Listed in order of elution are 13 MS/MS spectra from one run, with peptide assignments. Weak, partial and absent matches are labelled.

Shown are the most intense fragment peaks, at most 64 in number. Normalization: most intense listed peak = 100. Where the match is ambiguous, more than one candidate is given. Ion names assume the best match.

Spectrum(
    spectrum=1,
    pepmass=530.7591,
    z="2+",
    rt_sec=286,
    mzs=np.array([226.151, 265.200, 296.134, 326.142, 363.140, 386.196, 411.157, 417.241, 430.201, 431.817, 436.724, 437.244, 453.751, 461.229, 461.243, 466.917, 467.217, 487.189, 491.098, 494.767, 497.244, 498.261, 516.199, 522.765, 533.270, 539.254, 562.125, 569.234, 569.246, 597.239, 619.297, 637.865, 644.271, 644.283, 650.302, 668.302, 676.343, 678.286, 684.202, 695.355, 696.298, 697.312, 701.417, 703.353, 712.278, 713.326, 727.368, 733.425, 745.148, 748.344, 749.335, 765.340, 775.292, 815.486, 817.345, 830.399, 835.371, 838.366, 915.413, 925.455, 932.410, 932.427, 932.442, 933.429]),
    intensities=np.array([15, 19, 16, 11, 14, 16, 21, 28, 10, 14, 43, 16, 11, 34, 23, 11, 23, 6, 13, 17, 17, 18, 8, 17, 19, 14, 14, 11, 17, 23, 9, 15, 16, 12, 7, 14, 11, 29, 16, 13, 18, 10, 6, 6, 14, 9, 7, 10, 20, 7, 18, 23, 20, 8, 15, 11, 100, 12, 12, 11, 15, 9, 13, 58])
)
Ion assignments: {"y3": 417.241, "y5": 619.297, "y6": 748.344, "y7": 835.371, "y8": 932.427, "b2": 226.151, "b6": 644.283}
Shortlist:
1. KPSESDLER [75%]
Neutral mass: 1059.504 Da

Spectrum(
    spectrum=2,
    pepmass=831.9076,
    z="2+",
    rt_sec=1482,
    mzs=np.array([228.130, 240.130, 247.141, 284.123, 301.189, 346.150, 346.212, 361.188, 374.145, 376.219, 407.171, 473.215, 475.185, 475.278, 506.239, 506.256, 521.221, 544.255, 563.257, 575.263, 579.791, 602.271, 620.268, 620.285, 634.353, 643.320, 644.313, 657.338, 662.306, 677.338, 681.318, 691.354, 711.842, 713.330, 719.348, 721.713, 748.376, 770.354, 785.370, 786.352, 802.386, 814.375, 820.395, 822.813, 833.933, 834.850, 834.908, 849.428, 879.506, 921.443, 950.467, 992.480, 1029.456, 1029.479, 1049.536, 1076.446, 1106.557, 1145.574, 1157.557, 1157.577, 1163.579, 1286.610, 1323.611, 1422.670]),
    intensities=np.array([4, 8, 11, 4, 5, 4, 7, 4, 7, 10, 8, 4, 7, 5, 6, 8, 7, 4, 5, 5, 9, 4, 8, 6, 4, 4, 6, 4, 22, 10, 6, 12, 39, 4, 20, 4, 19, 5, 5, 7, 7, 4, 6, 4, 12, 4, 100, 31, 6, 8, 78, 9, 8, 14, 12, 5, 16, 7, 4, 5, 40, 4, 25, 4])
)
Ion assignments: no ion series assigned
Shortlist: unknown
Neutral mass: 1661.801 Da

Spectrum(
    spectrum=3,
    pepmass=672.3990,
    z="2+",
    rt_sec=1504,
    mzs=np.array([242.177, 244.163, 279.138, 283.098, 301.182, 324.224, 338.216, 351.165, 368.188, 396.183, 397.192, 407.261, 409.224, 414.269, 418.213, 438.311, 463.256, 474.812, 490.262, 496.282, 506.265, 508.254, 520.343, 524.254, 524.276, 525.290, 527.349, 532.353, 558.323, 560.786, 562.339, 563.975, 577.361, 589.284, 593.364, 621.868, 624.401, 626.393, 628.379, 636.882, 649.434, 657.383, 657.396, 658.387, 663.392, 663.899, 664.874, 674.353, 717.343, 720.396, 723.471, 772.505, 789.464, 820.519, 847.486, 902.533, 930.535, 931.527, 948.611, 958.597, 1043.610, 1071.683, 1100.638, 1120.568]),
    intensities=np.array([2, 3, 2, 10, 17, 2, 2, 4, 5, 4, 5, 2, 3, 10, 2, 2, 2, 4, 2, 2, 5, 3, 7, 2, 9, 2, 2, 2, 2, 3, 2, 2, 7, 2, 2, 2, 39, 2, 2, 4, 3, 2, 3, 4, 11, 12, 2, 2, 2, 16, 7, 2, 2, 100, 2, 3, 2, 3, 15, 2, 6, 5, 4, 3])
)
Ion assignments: no ion series assigned
Shortlist: unassigned
Neutral mass: 1342.783 Da

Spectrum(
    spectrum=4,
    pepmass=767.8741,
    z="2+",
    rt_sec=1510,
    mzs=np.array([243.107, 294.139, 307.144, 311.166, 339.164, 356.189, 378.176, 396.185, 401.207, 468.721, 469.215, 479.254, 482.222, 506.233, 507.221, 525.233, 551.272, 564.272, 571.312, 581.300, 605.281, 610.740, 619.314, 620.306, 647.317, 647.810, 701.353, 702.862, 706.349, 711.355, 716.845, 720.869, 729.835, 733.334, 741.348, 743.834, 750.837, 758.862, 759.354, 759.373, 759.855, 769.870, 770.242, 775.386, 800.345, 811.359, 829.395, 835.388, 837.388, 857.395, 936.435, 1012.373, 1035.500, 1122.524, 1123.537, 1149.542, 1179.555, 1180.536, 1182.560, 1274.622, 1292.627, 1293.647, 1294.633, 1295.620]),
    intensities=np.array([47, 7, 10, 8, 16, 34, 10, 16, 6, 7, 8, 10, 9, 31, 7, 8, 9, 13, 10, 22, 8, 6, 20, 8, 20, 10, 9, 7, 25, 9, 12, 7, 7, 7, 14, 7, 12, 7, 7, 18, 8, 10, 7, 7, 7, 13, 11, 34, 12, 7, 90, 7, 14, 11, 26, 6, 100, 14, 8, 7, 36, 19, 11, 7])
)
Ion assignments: {"y9": 1035.500, "y10": 1122.524, "y11": 1179.555, "y12": 1292.627, "b2": 243.107, "b3": 356.189, "b8": 857.395, "y12-H2O": 1274.622, "b3-NH3": 339.164, "b4-NH3": 396.185, "b5-H2O": 482.222, "a8": 829.395, "p-H2O^2": 758.862, "p-NH3^2": 759.373}
Shortlist:
1. QNIGSEVETSTIEK [30%]
2. QNIGSVEETSTIEK [15%]
Neutral mass: 1533.734 Da

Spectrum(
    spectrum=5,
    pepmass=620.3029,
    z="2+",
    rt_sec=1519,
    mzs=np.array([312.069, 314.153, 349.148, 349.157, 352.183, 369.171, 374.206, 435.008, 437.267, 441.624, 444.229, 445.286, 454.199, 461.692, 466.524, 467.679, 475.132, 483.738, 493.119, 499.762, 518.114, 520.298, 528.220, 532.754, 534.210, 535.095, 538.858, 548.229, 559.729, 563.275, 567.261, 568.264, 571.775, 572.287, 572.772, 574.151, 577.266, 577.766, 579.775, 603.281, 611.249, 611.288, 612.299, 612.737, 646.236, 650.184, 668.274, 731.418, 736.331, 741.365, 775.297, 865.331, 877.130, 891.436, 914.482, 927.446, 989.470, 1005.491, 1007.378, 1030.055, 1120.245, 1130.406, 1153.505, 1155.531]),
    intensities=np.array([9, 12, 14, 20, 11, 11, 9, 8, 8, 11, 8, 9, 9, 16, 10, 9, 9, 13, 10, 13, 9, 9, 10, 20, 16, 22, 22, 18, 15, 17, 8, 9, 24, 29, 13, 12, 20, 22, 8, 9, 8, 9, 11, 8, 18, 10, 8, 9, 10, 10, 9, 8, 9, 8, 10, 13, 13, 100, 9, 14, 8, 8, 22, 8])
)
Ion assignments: no ion series assigned
Shortlist: not identified
Neutral mass: 1238.591 Da

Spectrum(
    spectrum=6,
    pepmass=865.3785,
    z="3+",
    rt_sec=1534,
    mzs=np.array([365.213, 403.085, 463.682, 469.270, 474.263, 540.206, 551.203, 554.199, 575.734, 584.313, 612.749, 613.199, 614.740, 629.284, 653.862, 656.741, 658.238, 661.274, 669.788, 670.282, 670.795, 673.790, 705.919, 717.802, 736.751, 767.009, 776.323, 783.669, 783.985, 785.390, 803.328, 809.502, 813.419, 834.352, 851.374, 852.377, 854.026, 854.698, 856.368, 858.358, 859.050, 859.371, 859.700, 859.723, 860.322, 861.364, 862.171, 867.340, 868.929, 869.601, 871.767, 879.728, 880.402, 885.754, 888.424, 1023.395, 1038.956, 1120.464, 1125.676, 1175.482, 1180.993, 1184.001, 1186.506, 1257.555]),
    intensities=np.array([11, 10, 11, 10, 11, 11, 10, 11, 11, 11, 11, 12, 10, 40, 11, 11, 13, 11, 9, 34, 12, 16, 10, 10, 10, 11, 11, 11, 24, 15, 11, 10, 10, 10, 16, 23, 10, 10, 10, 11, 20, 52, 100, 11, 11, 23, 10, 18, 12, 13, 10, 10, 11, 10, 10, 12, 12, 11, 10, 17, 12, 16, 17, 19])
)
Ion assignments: no ion series assigned
Shortlist: no confident match
Neutral mass: 2593.114 Da

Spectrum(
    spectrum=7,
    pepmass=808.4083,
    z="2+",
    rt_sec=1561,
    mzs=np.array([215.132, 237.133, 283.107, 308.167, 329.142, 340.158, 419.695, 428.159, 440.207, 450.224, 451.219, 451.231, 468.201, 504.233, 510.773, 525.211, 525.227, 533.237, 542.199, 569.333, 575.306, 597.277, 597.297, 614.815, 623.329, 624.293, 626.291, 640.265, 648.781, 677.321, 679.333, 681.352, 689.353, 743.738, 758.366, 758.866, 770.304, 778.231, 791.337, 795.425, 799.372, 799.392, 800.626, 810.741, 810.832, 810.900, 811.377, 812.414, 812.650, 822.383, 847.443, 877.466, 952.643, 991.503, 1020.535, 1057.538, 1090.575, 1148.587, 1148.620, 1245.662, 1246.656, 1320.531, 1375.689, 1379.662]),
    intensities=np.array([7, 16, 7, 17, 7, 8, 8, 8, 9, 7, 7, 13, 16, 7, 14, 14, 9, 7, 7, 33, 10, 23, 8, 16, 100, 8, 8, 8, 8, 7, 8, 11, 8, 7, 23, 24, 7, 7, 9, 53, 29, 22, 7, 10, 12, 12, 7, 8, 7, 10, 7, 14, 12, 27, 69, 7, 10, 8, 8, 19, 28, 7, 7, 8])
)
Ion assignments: no ion series assigned
Shortlist: unassigned
Neutral mass: 1614.802 Da

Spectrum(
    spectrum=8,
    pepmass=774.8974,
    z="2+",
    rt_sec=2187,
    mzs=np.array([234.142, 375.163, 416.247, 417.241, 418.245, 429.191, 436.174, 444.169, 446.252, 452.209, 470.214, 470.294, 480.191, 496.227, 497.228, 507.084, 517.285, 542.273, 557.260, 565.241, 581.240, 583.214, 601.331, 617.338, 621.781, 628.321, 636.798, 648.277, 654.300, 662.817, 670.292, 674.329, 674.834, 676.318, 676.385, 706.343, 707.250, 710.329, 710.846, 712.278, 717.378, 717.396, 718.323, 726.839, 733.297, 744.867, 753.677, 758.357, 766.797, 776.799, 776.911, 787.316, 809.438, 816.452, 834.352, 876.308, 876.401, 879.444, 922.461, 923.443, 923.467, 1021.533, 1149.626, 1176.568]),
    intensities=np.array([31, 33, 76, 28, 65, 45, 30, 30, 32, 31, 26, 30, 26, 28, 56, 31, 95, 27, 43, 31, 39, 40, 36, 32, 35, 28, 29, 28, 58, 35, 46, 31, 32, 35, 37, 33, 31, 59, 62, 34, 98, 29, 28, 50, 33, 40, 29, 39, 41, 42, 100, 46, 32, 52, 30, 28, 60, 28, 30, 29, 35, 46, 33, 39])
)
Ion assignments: no ion series assigned
Shortlist: unidentified
Neutral mass: 1547.780 Da

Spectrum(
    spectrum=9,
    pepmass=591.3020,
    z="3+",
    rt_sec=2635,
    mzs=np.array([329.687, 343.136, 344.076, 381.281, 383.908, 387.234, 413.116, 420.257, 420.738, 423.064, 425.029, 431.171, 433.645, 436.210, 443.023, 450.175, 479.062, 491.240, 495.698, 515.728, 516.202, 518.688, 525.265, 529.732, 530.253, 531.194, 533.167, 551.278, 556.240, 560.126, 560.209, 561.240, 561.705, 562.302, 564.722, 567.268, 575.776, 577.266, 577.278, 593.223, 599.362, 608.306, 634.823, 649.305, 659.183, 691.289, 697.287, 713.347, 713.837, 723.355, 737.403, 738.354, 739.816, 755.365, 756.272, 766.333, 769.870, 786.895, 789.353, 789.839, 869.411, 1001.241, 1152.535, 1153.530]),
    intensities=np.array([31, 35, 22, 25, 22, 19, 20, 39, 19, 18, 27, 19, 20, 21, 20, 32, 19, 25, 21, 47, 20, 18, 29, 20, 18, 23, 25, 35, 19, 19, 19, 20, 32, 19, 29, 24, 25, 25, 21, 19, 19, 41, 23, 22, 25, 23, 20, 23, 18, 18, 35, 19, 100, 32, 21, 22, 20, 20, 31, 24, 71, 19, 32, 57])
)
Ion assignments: {"y4": 551.278, "y5": 608.306, "y6": 755.365, "y7": 869.411, "y9": 1152.535, "y6-NH3": 738.354, "y11-H2O^2": 713.347, "y11-NH3^2": 713.837}
Shortlist:
1. SIKYKPWNFGQFEK [85%]
Explained intensity: 16%
Neutral mass: 1770.884 Da
Stretches of unproven order: S1-K5, P6-W7, Q11-K14

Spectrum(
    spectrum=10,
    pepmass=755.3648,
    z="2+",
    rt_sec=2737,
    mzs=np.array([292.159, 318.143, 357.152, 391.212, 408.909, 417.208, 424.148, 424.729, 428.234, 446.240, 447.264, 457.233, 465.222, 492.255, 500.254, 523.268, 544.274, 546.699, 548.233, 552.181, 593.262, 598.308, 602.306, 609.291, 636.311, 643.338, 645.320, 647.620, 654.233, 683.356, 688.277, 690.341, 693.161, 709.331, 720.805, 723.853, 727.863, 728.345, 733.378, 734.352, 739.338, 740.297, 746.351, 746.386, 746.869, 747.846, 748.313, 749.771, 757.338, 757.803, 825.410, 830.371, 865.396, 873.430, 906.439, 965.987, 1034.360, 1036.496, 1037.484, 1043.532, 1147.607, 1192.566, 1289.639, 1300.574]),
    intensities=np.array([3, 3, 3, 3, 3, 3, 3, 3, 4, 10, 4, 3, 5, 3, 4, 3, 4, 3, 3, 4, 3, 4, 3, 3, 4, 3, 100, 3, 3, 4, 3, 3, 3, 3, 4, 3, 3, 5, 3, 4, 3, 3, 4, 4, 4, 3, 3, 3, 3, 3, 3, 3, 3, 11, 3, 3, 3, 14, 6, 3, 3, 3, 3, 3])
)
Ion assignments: {"y4": 544.274, "y5": 643.338, "y7": 873.430, "y8": 1036.496, "y11": 1289.639, "y11^2": 645.320, "b3": 318.143, "y11-H2O^2": 636.311, "b4-H2O": 357.152, "p-H2O^2": 746.351, "internal YPGV": 417.208}
Shortlist:
1. GYPGVYTEVSFYK [85%]
Explained intensity: 45%
Neutral mass: 1508.715 Da
Stretches of unproven order: G1-Y2, G4-V5, T7-E8, S10-K13

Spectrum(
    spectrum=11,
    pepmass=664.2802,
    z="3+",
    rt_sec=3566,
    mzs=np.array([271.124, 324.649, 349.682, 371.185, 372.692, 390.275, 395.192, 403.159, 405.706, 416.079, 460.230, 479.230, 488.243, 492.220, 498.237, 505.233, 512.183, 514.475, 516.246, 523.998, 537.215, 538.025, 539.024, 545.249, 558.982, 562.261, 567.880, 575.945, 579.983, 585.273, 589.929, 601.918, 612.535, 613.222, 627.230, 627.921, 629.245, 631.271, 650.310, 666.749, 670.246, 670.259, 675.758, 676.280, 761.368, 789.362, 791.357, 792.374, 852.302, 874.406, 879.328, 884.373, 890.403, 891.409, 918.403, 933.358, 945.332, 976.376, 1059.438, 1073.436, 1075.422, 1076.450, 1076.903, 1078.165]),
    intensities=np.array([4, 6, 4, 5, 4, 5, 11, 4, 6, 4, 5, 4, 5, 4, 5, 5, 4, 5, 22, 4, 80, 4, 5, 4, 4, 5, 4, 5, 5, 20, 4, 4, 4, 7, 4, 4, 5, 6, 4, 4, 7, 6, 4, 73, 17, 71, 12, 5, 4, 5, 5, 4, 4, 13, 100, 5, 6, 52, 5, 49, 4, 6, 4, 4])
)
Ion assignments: no ion series assigned
Shortlist: no peptide assigned
Neutral mass: 1989.819 Da

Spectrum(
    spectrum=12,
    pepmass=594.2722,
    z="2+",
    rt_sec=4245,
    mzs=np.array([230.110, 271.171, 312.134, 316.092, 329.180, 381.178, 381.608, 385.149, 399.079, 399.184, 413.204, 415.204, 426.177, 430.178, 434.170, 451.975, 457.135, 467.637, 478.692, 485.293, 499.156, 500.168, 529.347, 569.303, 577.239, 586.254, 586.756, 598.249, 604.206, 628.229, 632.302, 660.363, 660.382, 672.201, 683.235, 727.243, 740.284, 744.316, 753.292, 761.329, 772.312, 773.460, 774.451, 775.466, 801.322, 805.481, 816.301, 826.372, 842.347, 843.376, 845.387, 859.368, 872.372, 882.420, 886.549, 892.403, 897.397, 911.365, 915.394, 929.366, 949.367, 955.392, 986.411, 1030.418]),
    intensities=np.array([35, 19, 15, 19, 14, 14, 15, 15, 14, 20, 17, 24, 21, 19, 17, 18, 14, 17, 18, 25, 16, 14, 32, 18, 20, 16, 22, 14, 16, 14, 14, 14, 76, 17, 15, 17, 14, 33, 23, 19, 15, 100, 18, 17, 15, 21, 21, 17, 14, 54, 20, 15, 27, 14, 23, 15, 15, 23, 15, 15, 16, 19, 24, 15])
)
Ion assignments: no ion series assigned
Shortlist: unassigned
Neutral mass: 1186.530 Da

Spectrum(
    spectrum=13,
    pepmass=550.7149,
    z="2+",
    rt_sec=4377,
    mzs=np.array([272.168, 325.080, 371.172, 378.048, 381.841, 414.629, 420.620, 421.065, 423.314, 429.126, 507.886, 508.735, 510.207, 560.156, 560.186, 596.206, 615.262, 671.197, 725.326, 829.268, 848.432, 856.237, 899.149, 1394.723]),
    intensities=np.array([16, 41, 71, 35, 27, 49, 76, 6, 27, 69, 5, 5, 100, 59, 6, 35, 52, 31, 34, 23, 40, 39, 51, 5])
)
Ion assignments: no ion series assigned
Shortlist: no confident match
Neutral mass: 1099.415 Da

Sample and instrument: Experimental condition: organism: Macaca fascicularis; material: sperm. The enzyme used for digestion was trypsin. The spectra were recorded on timsTOF Pro.